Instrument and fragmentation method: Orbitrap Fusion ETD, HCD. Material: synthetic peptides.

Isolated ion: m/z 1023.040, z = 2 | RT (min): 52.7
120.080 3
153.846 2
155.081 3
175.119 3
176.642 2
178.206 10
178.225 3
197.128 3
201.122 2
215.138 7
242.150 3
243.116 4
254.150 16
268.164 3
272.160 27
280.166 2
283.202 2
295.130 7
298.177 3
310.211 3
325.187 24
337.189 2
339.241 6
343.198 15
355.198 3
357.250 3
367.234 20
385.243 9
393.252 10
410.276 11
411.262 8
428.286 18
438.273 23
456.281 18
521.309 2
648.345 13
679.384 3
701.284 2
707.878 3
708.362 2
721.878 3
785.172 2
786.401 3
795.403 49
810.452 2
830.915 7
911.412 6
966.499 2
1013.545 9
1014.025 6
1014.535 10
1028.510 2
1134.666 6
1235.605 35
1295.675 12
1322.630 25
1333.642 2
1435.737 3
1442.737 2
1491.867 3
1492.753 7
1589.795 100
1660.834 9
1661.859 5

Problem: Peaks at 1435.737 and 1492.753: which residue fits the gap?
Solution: It works out to 57.016, which fits glycine (G) (residue mass 57.021).

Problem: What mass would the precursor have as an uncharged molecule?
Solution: 2044.065 Da, calculated as (m/z − 1.00728) × 2.

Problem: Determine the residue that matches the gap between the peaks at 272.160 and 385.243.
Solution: A gap of 113.083 fits leucine or isoleucine (L/I), residue mass 113.084.

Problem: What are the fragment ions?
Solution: 1589.795 y15, 795.403 y15++, 1235.605 y11, 272.160 b3, 1322.630 y12, 438.273 b5-H2O, 367.234 b4-H2O, 456.281 b5, 428.286 a5, 254.150 b3-H2O, 1014.535 prec-NH3++, 1660.834 y16, 385.243 b4, 1492.753 y14, 215.138 internal-LT, 830.915 y16++, 295.130 y2, 911.412 y8, 1134.666 b12, 1014.025 prec-H2O++, 1661.859 y16 isotope, 355.198 internal-PGLS, 298.177 internal-LSP, 1491.867 b15, 1435.737 y13, 357.250 a4, 197.128 internal-LT-H2O, 268.164 internal-PGL, 120.080 immonium F, 155.081 internal-PG, 786.401 y15-H2O++, 701.284 y6, 280.166 internal-LSP-H2O, 201.122 internal-LS

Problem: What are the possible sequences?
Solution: GLTLAPGLSPARPLFGSDFE
ID confidence: very strong

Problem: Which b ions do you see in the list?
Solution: b3, b4, b5, b12 and b15.

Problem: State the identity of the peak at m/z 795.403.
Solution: Ion y15++ is the peak at m/z 795.403: the last 15 residues (PGLSPARPLFGSDFE), charge 2+.

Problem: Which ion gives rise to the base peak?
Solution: The peak at m/z 1589.795 is y15: the last 15 residues (PGLSPARPLFGSDFE), charge 1+.